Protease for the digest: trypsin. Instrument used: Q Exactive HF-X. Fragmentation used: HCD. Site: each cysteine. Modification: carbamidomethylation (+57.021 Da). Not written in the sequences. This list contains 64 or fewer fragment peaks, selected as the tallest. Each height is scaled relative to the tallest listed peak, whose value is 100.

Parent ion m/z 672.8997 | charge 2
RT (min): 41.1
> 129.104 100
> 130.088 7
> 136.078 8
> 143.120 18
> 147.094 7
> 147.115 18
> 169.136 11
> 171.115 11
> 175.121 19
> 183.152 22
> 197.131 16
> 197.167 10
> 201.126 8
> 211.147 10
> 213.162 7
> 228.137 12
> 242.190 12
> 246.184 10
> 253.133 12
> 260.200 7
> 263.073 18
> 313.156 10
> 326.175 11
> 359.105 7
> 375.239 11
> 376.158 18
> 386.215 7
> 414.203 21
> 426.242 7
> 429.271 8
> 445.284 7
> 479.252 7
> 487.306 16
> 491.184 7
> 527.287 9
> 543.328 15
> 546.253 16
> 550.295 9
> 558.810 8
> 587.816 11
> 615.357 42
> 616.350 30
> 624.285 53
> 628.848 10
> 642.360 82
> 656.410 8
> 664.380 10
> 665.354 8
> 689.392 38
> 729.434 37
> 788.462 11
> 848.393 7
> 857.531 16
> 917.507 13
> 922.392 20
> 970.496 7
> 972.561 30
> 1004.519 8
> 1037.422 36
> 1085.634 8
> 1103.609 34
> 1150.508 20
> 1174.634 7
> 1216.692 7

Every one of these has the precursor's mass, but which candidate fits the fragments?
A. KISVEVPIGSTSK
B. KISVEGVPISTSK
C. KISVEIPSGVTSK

The answer is A.

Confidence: near certain
Annotated peaks: y1 (147.115), y5 (479.252), y7 (689.392), y8 (788.462), y9 (917.507), y11 (1103.609), y12 (1216.692), b2 (242.190), b6 (656.410), y1-H2O (129.104), y1-NH3 (130.088), prec-NH3^2 (664.380)
Likely interfering peptide: VPLDGGFDCPNR/2 at m/z 673.82, with y1 (175.121), b2 (197.131), y4 (546.253), y8 (922.392), y9 (1037.422), y10 (1150.508)